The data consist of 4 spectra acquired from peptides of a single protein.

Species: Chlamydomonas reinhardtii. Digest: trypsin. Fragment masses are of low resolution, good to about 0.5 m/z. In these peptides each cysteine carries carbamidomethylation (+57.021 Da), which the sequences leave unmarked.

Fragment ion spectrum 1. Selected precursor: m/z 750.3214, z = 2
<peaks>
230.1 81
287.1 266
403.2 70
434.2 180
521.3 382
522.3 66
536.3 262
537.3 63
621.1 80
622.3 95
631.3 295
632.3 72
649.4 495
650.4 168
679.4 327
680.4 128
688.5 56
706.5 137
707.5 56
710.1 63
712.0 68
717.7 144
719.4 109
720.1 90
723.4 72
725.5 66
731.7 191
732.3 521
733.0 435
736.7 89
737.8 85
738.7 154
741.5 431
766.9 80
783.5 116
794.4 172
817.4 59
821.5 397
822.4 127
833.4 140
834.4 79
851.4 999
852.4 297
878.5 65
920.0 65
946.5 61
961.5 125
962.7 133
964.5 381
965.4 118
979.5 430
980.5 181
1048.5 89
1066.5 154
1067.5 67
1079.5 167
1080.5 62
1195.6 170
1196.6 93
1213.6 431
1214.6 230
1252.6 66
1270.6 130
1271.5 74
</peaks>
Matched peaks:
230.1  y2
287.1  y3
403.2  b3-H2O
434.2  y4
521.3  y5
522.3  y5 M+1
536.3  b4
537.3  b4 M+1
622.3  y6
631.3  b5-H2O
649.4  b5
650.4  b5 M+1
679.4  y7
680.4  y7 M+1
688.5  b6-H2O
706.5  b6
707.5  b6 M+1
741.5  parent-H2O 2+
794.4  y8
821.5  b7
822.4  b7 M+1
833.4  y9-H2O
851.4  y9
852.4  y9 M+1
878.5  b8
946.5  y10-H2O
961.5  b9-H2O
964.5  y10
965.4  y10 M+1
979.5  b9
980.5  b9 M+1
1048.5  b10-H2O
1066.5  b10
1067.5  b10 M+1
1079.5  y11
1080.5  y11 M+1
1195.6  b11-H2O
1196.6  b11-H2O M+1
1213.6  b11
1214.6  b11 M+1
1252.6  b12-H2O
1270.6  b12
1271.5  b12 M+1
Shortlist:
#1 WSFDLGDGTSFGPN (confidence 99%)

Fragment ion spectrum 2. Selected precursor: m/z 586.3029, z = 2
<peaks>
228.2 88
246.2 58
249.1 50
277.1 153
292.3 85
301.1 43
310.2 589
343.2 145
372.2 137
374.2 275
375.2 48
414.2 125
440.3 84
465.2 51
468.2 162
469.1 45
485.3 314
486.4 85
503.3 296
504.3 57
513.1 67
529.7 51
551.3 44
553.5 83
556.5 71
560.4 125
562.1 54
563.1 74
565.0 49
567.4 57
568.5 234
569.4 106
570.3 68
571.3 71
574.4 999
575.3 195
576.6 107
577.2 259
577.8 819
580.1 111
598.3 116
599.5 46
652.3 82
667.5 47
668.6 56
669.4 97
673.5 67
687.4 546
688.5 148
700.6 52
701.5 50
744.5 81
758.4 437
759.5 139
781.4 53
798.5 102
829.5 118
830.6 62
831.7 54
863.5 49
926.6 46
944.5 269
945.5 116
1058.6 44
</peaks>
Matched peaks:
228.2  b2
246.2  y2
343.2  b3
374.2  y4
375.2  y4 M+1
414.2  b4
468.2  b5-NH3
469.1  b5-NH3 M+1
485.3  b5
486.4  b5 M+1
503.3  y5
504.3  y5 M+1
529.7  y11 2+
556.5  y6-H2O
574.4  y6
575.3  y6 M+1
577.2  parent-H2O 2+
598.3  b6
599.5  b6 M+1
669.4  b7
687.4  y7
688.5  y7 M+1
758.4  y8
759.5  y8 M+1
781.4  b8-NH3
798.5  b8
829.5  y9
830.6  y9 M+1
944.5  y10
945.5  y10 M+1
1058.6  y11
Shortlist:
#1 INDAAIAEGAAR (confidence 99%)

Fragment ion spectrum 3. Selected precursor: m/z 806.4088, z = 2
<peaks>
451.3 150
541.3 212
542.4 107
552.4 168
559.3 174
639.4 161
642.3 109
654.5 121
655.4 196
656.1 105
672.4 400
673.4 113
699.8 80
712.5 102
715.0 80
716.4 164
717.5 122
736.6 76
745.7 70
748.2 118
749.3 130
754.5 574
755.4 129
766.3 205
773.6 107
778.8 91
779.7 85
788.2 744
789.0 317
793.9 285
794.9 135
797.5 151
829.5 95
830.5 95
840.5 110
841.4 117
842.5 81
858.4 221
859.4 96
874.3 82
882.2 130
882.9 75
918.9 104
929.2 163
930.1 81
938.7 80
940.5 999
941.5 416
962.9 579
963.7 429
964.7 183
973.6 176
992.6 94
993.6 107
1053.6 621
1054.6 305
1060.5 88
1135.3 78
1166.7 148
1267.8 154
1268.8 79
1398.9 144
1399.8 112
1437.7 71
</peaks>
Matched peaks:
451.3  y3
541.3  b5-H2O
552.4  y4
559.3  b5
639.4  y5
654.5  b6-H2O
655.4  b6-NH3
672.4  b6
673.4  b6 M+1
736.6  y6-H2O
754.5  y6
755.4  y6 M+1
797.5  parent-H2O 2+
830.5  a7
840.5  b7-H2O
841.4  b7-NH3
842.5  b7-NH3 M+1
940.5  y7
941.5  y7 M+1
973.6  b8
1053.6  y8
1054.6  y8 M+1
1060.5  b9
1166.7  y9
1267.8  y10
1268.8  y10 M+1
1398.9  y11
1399.8  y11 M+1
1437.7  b12
Shortlist:
#1 NVMTLIWDSTYLR (confidence 99%)

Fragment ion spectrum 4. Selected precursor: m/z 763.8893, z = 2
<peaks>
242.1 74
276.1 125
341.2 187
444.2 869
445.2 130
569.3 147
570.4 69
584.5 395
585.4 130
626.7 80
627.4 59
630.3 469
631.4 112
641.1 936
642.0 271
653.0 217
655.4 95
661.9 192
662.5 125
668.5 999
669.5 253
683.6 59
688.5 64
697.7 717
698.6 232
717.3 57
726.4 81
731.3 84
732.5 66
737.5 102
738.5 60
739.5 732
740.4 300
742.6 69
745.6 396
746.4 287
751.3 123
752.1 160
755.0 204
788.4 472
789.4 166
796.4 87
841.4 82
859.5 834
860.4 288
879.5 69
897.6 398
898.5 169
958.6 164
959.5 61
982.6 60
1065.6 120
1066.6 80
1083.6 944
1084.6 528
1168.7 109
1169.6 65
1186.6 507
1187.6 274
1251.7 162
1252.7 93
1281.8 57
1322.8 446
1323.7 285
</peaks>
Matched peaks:
242.1  b2
276.1  y2
341.2  b3
444.2  y4
445.2  y4 M+1
569.3  b5
570.4  b5 M+1
630.3  y5
631.4  y5 M+1
668.5  b6
669.5  b6 M+1
731.3  y6
739.5  b7
740.4  b7 M+1
755.0  parent-H2O 2+
788.4  y7
789.4  y7 M+1
796.4  b8
841.4  y8-H2O
859.5  y8
860.4  y8 M+1
879.5  b9-H2O
897.6  b9
898.5  b9 M+1
958.6  y9
959.5  y9 M+1
1065.6  b10-H2O
1083.6  b10
1084.6  b10 M+1
1168.7  y11-H2O
1169.6  y11-H2O M+1
1186.6  y11
1187.6  y11 M+1
1251.7  b12
1252.7  b12 M+1
1322.8  b13
1323.7  b13 M+1
Shortlist:
#1 LQVPMVAGTWPAAW (confidence 99%)

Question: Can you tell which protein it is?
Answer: GH16 domain-containing protein (CHLRE_02g115950v5, A0A2K3E3A1).

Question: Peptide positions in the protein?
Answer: WSFDLGDGTSFGPN (53-66), LQVPMVAGTWPAAW (153-166), NVMTLIWDSTYLR (238-250), INDAAIAEGAAR (302-313).

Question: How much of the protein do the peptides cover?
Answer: 53/326 residues (16%).